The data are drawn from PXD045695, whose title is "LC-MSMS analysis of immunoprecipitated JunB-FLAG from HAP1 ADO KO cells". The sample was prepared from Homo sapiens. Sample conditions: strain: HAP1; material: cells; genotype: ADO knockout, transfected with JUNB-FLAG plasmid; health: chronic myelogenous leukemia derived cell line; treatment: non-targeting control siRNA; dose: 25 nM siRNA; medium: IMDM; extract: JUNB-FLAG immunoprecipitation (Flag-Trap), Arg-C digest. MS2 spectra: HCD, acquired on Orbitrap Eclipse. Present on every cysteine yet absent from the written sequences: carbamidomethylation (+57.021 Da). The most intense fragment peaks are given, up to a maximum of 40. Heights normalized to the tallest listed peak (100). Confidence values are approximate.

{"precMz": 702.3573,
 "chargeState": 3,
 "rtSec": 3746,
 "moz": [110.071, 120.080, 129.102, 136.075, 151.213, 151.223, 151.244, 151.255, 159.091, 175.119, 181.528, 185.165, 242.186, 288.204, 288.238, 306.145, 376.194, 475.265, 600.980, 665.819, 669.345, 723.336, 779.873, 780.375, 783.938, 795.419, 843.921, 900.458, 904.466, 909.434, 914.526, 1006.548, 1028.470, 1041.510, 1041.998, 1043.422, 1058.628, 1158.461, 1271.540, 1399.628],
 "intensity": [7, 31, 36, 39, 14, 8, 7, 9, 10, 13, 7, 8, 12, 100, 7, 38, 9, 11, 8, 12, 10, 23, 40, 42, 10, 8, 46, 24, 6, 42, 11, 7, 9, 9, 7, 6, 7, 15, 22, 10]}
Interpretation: TGFLKIDEYMRNFSDLR
Confidence in the match: 99%
Other possibilities: none
Molecular formula: C94H145N25O28S; Intensity explained: 66%; Bonds covered: 9 of 16; Species: Homo sapiens; Measured neutral mass: 2104.050 Da; Order not shown by the fragments: T1-F3, Y9-R11, N12-D15
Labelled peaks: 288.20 [y_2] | 843.92 [y_13^2] | 780.38 [y_12^2 13C] | 909.43 [b_15^2] | 779.87 [y_12^2] | 136.08 [imm(Y)] | 306.15 [b_3] | 120.08 [imm(F)] | 900.46 [y_14^2] | 723.34 [y_11^2] | 175.12 [y_1] | 665.82 [y_10^2] | 242.19 [int LK] | 669.35 [b_11-NH3^2] | 376.19 [y_6^2] | 904.47 [b_8]